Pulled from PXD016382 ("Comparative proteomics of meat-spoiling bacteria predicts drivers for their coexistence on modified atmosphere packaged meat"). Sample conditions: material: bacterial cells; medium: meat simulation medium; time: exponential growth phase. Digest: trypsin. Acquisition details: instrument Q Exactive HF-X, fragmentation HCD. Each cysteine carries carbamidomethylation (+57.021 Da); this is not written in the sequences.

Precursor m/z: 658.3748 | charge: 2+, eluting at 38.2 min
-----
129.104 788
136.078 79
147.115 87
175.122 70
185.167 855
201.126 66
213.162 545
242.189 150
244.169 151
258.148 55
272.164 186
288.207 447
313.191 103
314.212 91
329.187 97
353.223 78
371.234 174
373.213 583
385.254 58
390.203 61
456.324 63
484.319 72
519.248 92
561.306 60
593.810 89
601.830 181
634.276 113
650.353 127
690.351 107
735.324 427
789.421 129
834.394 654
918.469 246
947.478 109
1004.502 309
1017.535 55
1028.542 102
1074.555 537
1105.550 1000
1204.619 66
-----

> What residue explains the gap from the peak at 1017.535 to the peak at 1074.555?
Difference 57.020, in line with glycine (G) (residue mass 57.021).

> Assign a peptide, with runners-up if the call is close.
LKGVEVEASDLR - almost certain

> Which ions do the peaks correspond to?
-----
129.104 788 unknown
136.078 79 unknown
147.115 87 unknown
175.122 70 y1
185.167 855 unknown
201.126 66 unknown
213.162 545 unknown
242.189 150 b2
244.169 151 unknown
258.148 55 unknown
272.164 186 unknown
288.207 447 y2
313.191 103 unknown
314.212 91 unknown
329.187 97 unknown
353.223 78 unknown
371.234 174 unknown
373.213 583 unknown
385.254 58 unknown
390.203 61 unknown
456.324 63 unknown
484.319 72 unknown
519.248 92 unknown
561.306 60 y5
593.810 89 unknown
601.830 181 y11++
634.276 113 unknown
650.353 127 unknown
690.351 107 y6
735.324 427 unknown
789.421 129 y7
834.394 654 unknown
918.469 246 y8
947.478 109 unknown
1004.502 309 unknown
1017.535 55 y9
1028.542 102 b10
1074.555 537 y10
1105.550 1000 unknown
1204.619 66 unknown
-----